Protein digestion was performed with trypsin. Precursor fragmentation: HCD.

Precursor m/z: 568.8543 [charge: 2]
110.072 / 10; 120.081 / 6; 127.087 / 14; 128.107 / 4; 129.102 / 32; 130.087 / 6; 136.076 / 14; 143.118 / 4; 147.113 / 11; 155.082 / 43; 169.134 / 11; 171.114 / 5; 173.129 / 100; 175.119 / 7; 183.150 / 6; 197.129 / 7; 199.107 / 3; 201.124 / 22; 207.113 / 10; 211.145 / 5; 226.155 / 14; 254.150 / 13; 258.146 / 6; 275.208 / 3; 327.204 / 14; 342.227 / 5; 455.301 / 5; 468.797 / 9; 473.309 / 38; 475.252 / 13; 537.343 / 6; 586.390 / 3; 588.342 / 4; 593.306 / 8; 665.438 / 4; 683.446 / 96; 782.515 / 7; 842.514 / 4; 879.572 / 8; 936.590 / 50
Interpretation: TVGPVPLPTKK - confident
Chemical formula: C53H93N13O14 | Explained intensity: 85% | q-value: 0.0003 | Neutral mass: 1135.694 Da | Order not fixed by the main ion series: T1-V2, P8-T9
Ions assigned: 173.129 = a2, 683.446 = y6, 936.590 = y9, 155.082 = internal GP, 473.309 = y4, 129.102 = y1-H2O, 201.124 = b2, 327.204 = internal PTK, 127.087 = internal GP-CO, 254.150 = internal VGP, 169.134 = internal PV-CO, 147.113 = y1, 468.797 = y9²⁺, 879.572 = y8, 782.515 = y7, 197.129 = internal PV, 130.087 = y1-NH3, 258.146 = b3, 183.150 = internal PL-CO, 537.343 = internal PLPTK, 211.145 = internal PL, 455.301 = y4-H2O, 171.114 = internal PT-CO, 342.227 = y6²⁺, 665.438 = y6-H2O, 586.390 = y5, 275.208 = y2, 199.107 = internal PT